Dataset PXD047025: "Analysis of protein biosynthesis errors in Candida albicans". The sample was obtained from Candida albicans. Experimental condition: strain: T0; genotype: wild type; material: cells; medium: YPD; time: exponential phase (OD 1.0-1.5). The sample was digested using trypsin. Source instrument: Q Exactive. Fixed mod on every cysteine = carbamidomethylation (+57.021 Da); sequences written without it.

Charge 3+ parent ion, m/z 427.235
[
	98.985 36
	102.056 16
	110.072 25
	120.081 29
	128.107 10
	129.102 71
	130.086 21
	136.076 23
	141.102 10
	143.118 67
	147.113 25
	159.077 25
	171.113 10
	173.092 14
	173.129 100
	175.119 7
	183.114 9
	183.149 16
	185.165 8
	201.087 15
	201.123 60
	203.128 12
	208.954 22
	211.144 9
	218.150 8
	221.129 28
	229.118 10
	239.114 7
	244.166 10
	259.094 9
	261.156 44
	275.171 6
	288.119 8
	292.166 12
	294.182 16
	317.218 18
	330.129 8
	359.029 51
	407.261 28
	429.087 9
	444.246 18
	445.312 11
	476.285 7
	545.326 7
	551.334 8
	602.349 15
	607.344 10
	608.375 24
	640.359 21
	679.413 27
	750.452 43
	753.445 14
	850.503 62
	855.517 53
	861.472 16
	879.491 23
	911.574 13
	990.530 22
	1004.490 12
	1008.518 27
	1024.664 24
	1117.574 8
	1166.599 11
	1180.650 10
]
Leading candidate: ISAEEAAYKLGK [99%]
Modifications: none
Chemical formula: C57H94N14O19
Calculated monoisotopic mass: 1278.6820 Da
Share of listed intensity explained: 38%
Bonds covered: 9 of 11
Peak labels:
102.056: imm E
129.102: y(1)-H2O
130.086: y(1)-NH3
136.076: imm Y
147.113: y(1)
173.129: a(2)
183.114: b(2)-H2O
201.123: b(2)
244.166: a(3)
288.119: internal SAE
317.218: y(3)
330.129: internal AEE
445.312: y(4)
476.285: internal AYKL
608.375: y(5)
679.413: y(6)
750.452: y(7)
879.491: y(8)
990.530: y(9)-H2O
1166.599: y(11)